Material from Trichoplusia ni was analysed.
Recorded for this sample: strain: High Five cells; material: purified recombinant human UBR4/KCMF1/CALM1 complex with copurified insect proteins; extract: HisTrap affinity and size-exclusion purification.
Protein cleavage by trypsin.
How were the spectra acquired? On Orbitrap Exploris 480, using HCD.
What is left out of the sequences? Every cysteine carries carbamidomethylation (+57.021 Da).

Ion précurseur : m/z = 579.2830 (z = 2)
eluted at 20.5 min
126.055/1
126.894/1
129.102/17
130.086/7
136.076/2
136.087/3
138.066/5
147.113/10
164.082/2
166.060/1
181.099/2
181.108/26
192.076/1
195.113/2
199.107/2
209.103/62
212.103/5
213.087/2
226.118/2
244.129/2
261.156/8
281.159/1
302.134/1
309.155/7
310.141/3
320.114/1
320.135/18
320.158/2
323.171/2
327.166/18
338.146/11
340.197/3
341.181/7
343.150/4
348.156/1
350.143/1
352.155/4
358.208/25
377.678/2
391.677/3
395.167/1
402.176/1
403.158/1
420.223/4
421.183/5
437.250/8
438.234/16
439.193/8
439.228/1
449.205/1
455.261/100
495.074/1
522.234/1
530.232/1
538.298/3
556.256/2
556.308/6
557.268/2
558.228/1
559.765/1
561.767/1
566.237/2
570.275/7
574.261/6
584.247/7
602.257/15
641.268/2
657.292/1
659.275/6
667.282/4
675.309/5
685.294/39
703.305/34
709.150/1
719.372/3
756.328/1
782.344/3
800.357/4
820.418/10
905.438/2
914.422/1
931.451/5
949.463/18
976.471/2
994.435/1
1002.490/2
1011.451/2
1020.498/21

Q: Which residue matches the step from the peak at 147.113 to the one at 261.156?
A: A difference of 114.043 is observed; it matches asparagine (N), residue mass 114.043.

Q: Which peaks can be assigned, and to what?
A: 147.113 = y1 +K, 261.156 = y2 +N, 358.208 = y3 +P, 455.261 = y4 +P, 556.308 = y5 +T, 719.372 = y6 +Y, 820.418 = y7 +T, 949.463 = y8 +E, 1020.498 = y9 +A, 209.103 = b2 +HA, 338.146 = b3 +E, 439.193 = b4 +T, 602.257 = b5 +Y, 703.305 = b6 +T, 352.155 = b6++, 800.357 = b7 +P, 449.205 = b8++ +P, 1011.451 = b9 +N, 129.102 = y1-H2O, 130.086 = y1-NH3, 244.129 = y2-NH3, 340.197 = y3-H2O, 341.181 = y3-NH3, 437.250 = y4-H2O, 438.234 = y4-NH3, 538.298 = y5-H2O, 931.451 = y8-H2O, 1002.490 = y9-H2O, 320.135 = b3-H2O, 421.183 = b4-H2O, 584.247 = b5-H2O, 685.294 = b6-H2O, 343.150 = b6-H2O++, 782.344 = b7-H2O, 391.677 = b7-H2O++, 181.108 = a2, 574.261 = a5, 675.309 = a6, 570.275 = precursor-H2O++, 181.099 = int(TP-H2O), 195.113 = int(PP), 199.107 = int(TP), 212.103 = int(PN), 302.134 = int(AET), 309.155 = int(PPN), 136.076 = Imm-Y

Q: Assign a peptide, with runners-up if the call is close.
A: HAETYTPPNK (confident)

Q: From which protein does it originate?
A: E3 ubiquitin-protein ligase (LOC113500132, A0A7E5W7Z3), residues 609 to 618.